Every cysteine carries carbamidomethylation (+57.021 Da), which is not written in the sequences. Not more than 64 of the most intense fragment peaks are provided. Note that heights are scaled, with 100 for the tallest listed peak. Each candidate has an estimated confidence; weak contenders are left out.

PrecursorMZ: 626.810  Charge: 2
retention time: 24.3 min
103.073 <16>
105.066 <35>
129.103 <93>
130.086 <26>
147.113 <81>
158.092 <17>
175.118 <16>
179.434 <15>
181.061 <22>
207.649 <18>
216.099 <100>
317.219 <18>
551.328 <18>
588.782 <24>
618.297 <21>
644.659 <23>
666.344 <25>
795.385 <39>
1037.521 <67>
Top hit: SQNKEDYAGLK
Posterior probability: 0.99
Mods: none
Theoretical neutral mass: 1251.6095 Da
Intensity explained: 72%
Bond coverage: 6 of 10
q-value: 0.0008
Source protein: Glutathione S-transferase omega-1 (GSTO1, P78417)
Location: 133-143
Precursor neutral mass: 1251.605 Da
Stretches of unproven order: S1-Q2, N3-K4, Y7-A8, G9-L10
Fragment ions: 147.113 y1, 317.219 y3, 551.328 y5, 666.344 y6, 795.385 y7, 1037.521 y9, 216.099 b2, 129.103 y1-H2O, 130.086 y1-NH3, 618.297 p-NH3 2+

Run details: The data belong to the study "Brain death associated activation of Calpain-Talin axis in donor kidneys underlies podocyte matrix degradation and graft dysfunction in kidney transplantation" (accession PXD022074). The specimen is from Homo sapiens. Sample conditions: run type: fraction series; material: kidney cortex biopsy, pooled; fraction: gel slice 18. Digestion: trypsin. Instrument used: Q Exactive HF.